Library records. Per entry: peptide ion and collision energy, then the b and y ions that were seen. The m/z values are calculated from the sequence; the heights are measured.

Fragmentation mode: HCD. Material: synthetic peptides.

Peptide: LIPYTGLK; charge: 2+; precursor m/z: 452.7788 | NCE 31
• (791.466;2) (y7)
• (678.382;100) (y6)
• (581.329;16) (y5)
• (418.266;20) (y4)
• (339.695;70) (y6^2+)
• (317.218;7) (y3)
• (260.197;9) (y2)
• (227.175;18) (b2)
• (147.113;18) (y1)

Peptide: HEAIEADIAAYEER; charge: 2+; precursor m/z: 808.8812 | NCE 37
• (1479.696;17) (y13)
• (1350.654;47) (y12)
• (1279.616;19) (y11)
• (1166.532;32) (y10)
• (1037.490;24) (y9)
• (1021.495;2) (b10)
• (966.453;12) (y8)
• (950.458;2) (b9)
• (879.421;2) (b8)
• (851.426;49) (y7)
• (766.337;7) (b7)
• (738.342;13) (y6)
• (667.305;9) (y5)
• (651.310;2) (b6)
• (596.267;5) (y4)
• (580.273;6) (b5)
• (451.230;10) (b4)
• (433.204;5) (y3)
• (338.146;41) (b3)
• (304.162;30) (y2)
• (267.109;100) (b2)
• (175.119;32) (y1)

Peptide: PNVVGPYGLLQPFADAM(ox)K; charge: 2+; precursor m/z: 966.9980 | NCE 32
• (1622.825;9) (y15)
• (1523.756;24) (y14)
• (1466.735;16) (y13)
• (1206.619;8) (y11)
• (1036.513;9) (y9)
• (897.483;7) (b9)
• (795.371;44) (y7)
• (551.249;6) (y5)
• (480.212;7) (y4)
• (410.240;16) (b4)
• (365.185;5) (y3)
• (311.171;100) (b3)
• (294.148;8) (y2)
• (212.103;83) (b2)
• (147.113;6) (y1)

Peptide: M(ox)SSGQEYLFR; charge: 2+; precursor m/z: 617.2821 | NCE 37
• (1086.521;49) (y9)
• (999.489;100) (y8)
• (912.457;93) (y7)
• (855.436;43) (y6)
• (727.377;79) (y5)
• (636.229;1) (b6)
• (598.335;100) (y4)
• (435.271;58) (y3)
• (428.222;1) (y6^2+)
• (379.128;2) (b4)
• (322.187;58) (y2)
• (235.075;73) (b2)
• (175.119;71) (y1)

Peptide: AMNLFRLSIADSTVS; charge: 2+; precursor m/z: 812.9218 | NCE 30
• (1420.725;46) (b13)
• (1319.678;27) (b12)
• (1232.646;85) (b11)
• (1195.632;17) (y11)
• (1117.619;89) (b10)
• (1048.563;14) (y10)
• (1046.582;100) (b9)
• (933.497;79) (b8)
• (846.465;41) (b7)
• (733.381;37) (b6)
• (660.342;16) (b12^2+)
• (616.826;47) (b11^2+)
• (559.313;19) (b10^2+)
• (523.794;19) (b9^2+)
• (467.252;12) (b8^2+)
• (430.212;27) (b4)
• (317.128;49) (b3)
• (205.118;64) (y2)
• (203.085;27) (b2)

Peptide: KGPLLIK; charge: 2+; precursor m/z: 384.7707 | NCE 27
• (640.439;100) (y6)
• (622.429;22) (b6)
• (583.418;30) (y5)
• (509.345;34) (b5)
• (486.365;4) (y4)
• (396.261;8) (b4)
• (373.281;11) (y3)
• (292.213;11) (y5^2+)
• (260.197;19) (y2)
• (186.124;4) (b2)
• (147.113;55) (y1)

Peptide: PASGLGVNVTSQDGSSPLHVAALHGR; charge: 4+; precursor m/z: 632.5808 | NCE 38
• (1416.734;5) (y14)
• (1301.707;5) (y13)
• (1244.686;2) (y12)
• (1157.654;7) (y11)
• (1070.622;31) (y10)
• (973.569;8) (y9)
• (916.474;2) (y18^2+)
• (896.484;2) (b10)
• (866.940;14) (y17^2+)
• (860.485;37) (y8)
• (816.416;20) (y16^2+)
• (795.436;17) (b9)
• (772.900;6) (y15^2+)
• (723.426;59) (y7)
• (708.871;41) (y14^2+)
• (696.367;54) (b8)
• (682.356;1) (y20^3+)
• (651.357;50) (y13^2+)
• (624.358;100) (y6)
• (622.847;7) (y12^2+)
• (582.325;39) (b7)
• (579.331;20) (y11^2+)
• (553.320;35) (y5)
• (535.815;42) (y10^2+)
• (487.288;6) (y9^2+)
• (483.256;58) (b6)
• (482.283;23) (y4)
• (430.746;45) (y8^2+)
• (426.235;27) (b5)
• (369.199;39) (y3)
• (362.217;1) (y7^2+)
• (357.545;2) (y10^3+)
• (325.195;2) (y9^3+)
• (313.151;19) (b4)
• (256.129;16) (b3)
• (232.140;28) (y2)
• (175.119;15) (y1)
• (169.097;29) (b2)

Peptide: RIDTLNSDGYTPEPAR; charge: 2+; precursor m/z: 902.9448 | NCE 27
• (1648.781;8) (y15)
• (1462.681;38) (b13)
• (1420.670;39) (y13)
• (1236.585;9) (b11)
• (915.453;100) (b8)
• (890.437;100) (y8)
• (670.352;6) (y6)
• (569.304;8) (y5)
• (385.219;80) (b3)
• (343.209;49) (y3)
• (246.156;10) (y2)
• (175.119;18) (y1)

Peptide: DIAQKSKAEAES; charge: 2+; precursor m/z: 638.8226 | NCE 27
• (1171.595;4) (b11)
• (1048.527;31) (y10)
• (1042.553;22) (b10)
• (977.490;19) (y9)
• (971.516;26) (b9)
• (849.431;43) (y8)
• (842.473;9) (b8)
• (771.436;9) (b7)
• (721.336;41) (y7)
• (643.341;10) (b6)
• (634.304;8) (y6)
• (586.301;96) (b11^2+)
• (581.309;41) (y11^2+)
• (556.309;3) (b5)
• (524.767;100) (y10^2+)
• (521.780;18) (b10^2+)
• (506.209;6) (y5)
• (489.249;11) (y9^2+)
• (486.261;11) (b9^2+)
• (435.172;5) (y4)
• (428.214;21) (b4)
• (306.130;11) (y3)
• (300.155;29) (b3)
• (235.092;13) (y2)
• (229.118;73) (b2)
• (106.050;3) (y1)

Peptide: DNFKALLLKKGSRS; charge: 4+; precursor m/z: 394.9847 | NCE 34
• (1072.684;1) (y10)
• (1001.647;1) (y9)
• (888.562;3) (y8)
• (775.478;8) (y7)
• (689.362;4) (b6)
• (674.427;4) (y12^2+)
• (662.394;27) (y6)
• (600.893;26) (y11^2+)
• (576.278;14) (b5)
• (536.846;60) (y10^2+)
• (534.299;83) (y5)
• (505.241;4) (b4)
• (501.327;30) (y9^2+)
• (491.296;3) (b13^3+)
• (487.968;7) (y13^3+)
• (449.954;24) (y12^3+)
• (444.785;100) (y8^2+)
• (439.263;1) (b12^3+)
• (406.204;78) (y4)
• (400.931;13) (y11^3+)
• (388.243;86) (y7^2+)
• (377.146;7) (b3)
• (358.233;7) (y10^3+)
• (349.183;5) (y3)
• (345.184;1) (b6^2+)
• (334.554;5) (y9^3+)
• (331.701;65) (y6^2+)
• (296.859;11) (y8^3+)
• (288.642;1) (b5^2+)
• (267.653;15) (y5^2+)
• (262.151;2) (y2)
• (259.164;3) (y7^3+)
• (253.124;2) (b4^2+)
• (230.077;25) (b2)
• (203.606;1) (y4^2+)
• (106.050;11) (y1)

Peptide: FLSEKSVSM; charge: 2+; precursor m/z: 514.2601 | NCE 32
• (880.444;12) (y8)
• (791.430;5) (b7)
• (767.360;100) (y7)
• (692.361;8) (b6)
• (680.328;8) (y6)
• (605.329;3) (b5)
• (551.286;20) (y5)
• (477.234;2) (b4)
• (423.191;2) (y4)
• (348.192;3) (b3)
• (261.160;27) (b2)
• (237.090;29) (y2)
• (150.058;35) (y1)

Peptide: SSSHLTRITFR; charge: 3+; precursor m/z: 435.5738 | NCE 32
• (793.468;1) (y6)
• (609.341;43) (y10^2+)
• (565.825;100) (y9^2+)
• (536.319;10) (y4)
• (522.309;58) (y8^2+)
• (512.246;1) (b5)
• (453.780;88) (y7^2+)
• (441.743;1) (b8^2+)
• (423.235;8) (y3)
• (399.162;3) (b4)
• (397.238;27) (y6^2+)
• (385.201;2) (b7^2+)
• (346.714;3) (y5^2+)
• (322.187;5) (y2)
• (175.119;20) (y1)
• (175.071;13) (b2)

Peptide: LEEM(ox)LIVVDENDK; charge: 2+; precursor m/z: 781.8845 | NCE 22
• (1449.678;2) (y12)
• (1416.656;1) (b12)
• (1320.635;17) (y11)
• (1191.593;14) (y10)
• (1187.586;2) (b10)
• (1058.544;3) (b9)
• (1044.557;22) (y9)
• (943.517;17) (b8)
• (931.473;55) (y8)
• (844.448;24) (b7)
• (818.389;100) (y7)
• (745.380;40) (b6)
• (725.343;5) (y12^2+)
• (719.321;57) (y6)
• (660.821;39) (y11^2+)
• (632.296;36) (b5)
• (620.252;46) (y5)
• (596.300;3) (y10^2+)
• (519.212;18) (b4)
• (505.225;10) (y4)
• (376.183;6) (y3)
• (372.177;10) (b3)
• (262.140;2) (y2)
• (243.134;19) (b2)
• (147.113;3) (y1)

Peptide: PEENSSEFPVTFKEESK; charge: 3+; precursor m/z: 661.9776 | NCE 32
• (1340.673;5) (y11)
• (1211.631;12) (y10)
• (1064.562;94) (y9)
• (967.509;33) (y8)
• (943.936;12) (y16^2+)
• (920.363;38) (b8)
• (879.415;14) (y15^2+)
• (868.441;100) (y7)
• (814.894;6) (y14^2+)
• (773.295;63) (b7)
• (767.393;37) (y6)
• (757.872;8) (y13^2+)
• (714.356;7) (y12^2+)
• (644.252;8) (b6)
• (620.325;27) (y5)
• (606.319;24) (y10^2+)
• (557.220;18) (b5)
• (532.785;90) (y9^2+)
• (492.230;24) (y4)
• (484.258;7) (y8^2+)
• (470.188;21) (b4)
• (434.724;15) (y7^2+)
• (384.200;5) (y6^2+)
• (363.187;11) (y3)
• (356.145;40) (b3)
• (234.145;42) (y2)
• (227.103;58) (b2)
• (147.113;20) (y1)